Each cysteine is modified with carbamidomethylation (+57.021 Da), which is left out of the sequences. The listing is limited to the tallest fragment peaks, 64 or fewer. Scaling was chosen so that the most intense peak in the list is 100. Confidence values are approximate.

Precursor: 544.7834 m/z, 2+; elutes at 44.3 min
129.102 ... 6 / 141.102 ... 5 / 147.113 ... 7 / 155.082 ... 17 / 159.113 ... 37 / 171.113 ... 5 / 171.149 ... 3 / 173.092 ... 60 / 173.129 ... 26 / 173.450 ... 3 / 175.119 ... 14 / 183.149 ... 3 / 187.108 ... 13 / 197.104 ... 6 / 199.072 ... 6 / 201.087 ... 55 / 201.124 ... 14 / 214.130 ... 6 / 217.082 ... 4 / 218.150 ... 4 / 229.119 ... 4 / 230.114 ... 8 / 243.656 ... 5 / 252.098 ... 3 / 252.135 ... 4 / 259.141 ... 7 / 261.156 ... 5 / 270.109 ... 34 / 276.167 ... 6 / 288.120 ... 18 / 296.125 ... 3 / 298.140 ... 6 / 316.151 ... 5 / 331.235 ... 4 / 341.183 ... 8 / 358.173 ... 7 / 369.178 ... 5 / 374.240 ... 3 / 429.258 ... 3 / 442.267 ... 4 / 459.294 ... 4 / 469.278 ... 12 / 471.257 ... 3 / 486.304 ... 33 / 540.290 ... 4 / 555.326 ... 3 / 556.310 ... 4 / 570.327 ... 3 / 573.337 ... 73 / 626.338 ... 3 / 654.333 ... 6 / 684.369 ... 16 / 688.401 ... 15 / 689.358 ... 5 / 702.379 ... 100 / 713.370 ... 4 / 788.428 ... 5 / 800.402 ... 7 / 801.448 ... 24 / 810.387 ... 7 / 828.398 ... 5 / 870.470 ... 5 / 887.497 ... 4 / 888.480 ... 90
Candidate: AESVESPITR (confidence 0.99)
Chemical formula: C45H77N13O18
Backbone bonds with an ion: 7 of 9
Protein: Cell division protein FtsA (ftsA, D5RBA7)
Residues: 67-76
Taxon: Fusobacterium nucleatum
Peak identities: 175.119 y1+, 276.167 y2+, 486.304 y4+, 573.337 y5+, 702.379 y6+, 801.448 y7+, 888.480 y8+, 201.087 b2+, 288.120 b3+, 259.141 y2-NH3+, 469.278 y4-NH3+, 555.326 y5-H2O+, 556.310 y5-NH3+, 684.369 y6-H2O+, 870.470 y8-H2O+, 270.109 b3-H2O+, 369.178 b4-H2O+, 173.092 a2+, 159.113 internal-SV-CO, 187.108 internal-SV, 199.072 internal-ES-H2O, 201.124 internal-VE-CO, 217.082 internal-ES, 229.119 internal-VE, 298.140 internal-ESV-H2O, 316.151 internal-ESV
Probable co-eluting peptide: GRPTQGGSSITQQLAK, charge 3, m/z 543.63; its peaks: 147.113 y1+, 214.130 b2+, 218.150 y2+, 331.235 y3+, 459.294 y4+, 540.290 b5+, 654.333 b7+, 688.401 y6+, 828.398 b9+

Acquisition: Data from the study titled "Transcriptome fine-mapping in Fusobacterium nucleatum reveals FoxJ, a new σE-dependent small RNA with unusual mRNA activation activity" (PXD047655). This sample is of Fusobacterium nucleatum subsp. nucleatum ATCC 23726 origin. Sample details: strain: ATCC 23726; material: cells; genome: NZ_CP028109.1. Protease for the digest: trypsin. Spectra were recorded on Orbitrap Fusion using HCD fragmentation.